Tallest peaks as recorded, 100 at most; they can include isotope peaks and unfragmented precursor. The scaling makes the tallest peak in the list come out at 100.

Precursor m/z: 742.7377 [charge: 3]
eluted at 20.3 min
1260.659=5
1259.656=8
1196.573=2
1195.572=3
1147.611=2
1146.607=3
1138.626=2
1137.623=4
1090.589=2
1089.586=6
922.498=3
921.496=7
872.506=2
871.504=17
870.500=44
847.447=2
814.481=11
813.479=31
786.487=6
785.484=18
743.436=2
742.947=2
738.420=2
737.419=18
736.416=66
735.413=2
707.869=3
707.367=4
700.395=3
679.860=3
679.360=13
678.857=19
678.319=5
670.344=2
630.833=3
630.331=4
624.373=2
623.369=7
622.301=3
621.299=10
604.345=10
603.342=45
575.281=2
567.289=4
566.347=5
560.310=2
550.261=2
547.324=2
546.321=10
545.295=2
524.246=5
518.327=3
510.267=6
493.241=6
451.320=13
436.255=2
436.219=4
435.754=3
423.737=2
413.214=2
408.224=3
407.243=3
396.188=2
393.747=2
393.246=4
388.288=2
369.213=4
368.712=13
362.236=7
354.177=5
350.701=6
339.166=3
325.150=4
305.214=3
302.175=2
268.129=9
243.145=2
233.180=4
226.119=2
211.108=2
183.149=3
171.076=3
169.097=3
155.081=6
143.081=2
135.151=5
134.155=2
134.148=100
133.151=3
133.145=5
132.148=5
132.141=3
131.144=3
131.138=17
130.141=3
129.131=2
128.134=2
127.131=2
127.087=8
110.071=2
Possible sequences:
- [TMTpro]-GP[Oxidation]AGPIGPP[Oxidation]GPAGQP[Oxidation]GDK[TMTpro] (fair, 75%)
- something unlisted (speculative, 25%)
Annotated peaks: 134.148 is reporter ion, 736.416 is y(4), 603.342 is b(4), 870.500 is b(7), 813.479 is b(6), 678.857 is y(11)++, 737.419 is y(4) iso1, 785.484 is a(6), 131.138 is reporter ion, 871.504 is b(7) iso1, 368.712 is y(4)++, 679.360 is y(11)++ iso1, 451.320 is y(1), 814.481 is b(6) iso1, 546.321 is b(3), 604.345 is b(4) iso1, 268.129 is int(GPP[Oxidation]), 1259.656 is y(10), 127.087 is int(GP-CO), 362.236 is b(1), 623.369 is y(3), 921.496 is y(6), 493.241 is int(PP[Oxidation]GPAG), 1089.586 is y(8), 155.081 is int(GP), 786.487 is a(6) iso1, 135.151 is reporter ion, 133.145 is reporter ion, 524.246 is int(P[Oxidation]GPAGQ), 1260.659 is y(10) iso1, 566.347 is y(2), 132.148 is reporter ion, 354.177 is int(PAGQ), 1137.623 is b(10), 630.331 is y(10)++, 325.150 is int(GPP[Oxidation]G), 707.367 is y(12)++, 436.219 is int(PP[Oxidation]GPA), 369.213 is y(4)++ iso1, 132.141 is reporter ion, 171.076 is int(P[Oxidation]G), 700.395 is b(5), 169.097 is int(PA), 305.214 is cleaved tag, 630.833 is y(10)++ iso1, 679.860 is y(11)++ iso2, 131.144 is reporter ion, 130.141 is reporter ion, 922.498 is y(6) iso1, 133.151 is reporter ion, 1146.607 is y(9), 339.166 is int(P[Oxidation]AGP), 518.327 is a(3), 707.869 is y(12)++ iso1, 1090.589 is y(8) iso1, 1138.626 is b(10) iso1, 847.447 is y(5)-NH3, 872.506 is b(7) iso2, 396.188 is int(P[Oxidation]GPAG), 545.295 is y(8)++, 129.131 is reporter ion, 226.119 is int(AGP), 547.324 is b(3) iso1, 624.373 is y(3) iso1, 134.155 is reporter ion, 423.737 is y(5)-H2O++, 127.131 is reporter ion, 211.108 is int(PP[Oxidation]), 738.420 is y(4) iso2, 670.344 is y(11)-NH3++, 1147.611 is y(9) iso1, 143.081 is int(P[Oxidation]G-CO), 128.134 is reporter ion

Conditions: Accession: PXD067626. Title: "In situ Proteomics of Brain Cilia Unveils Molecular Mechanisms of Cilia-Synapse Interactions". Species of origin: Mus musculus. Sample details: extract: streptavidin-enriched biotinylated proteins; fraction: fraction 5. Proteins were cut into peptides with trypsin. Peptide fragmentation: HCD.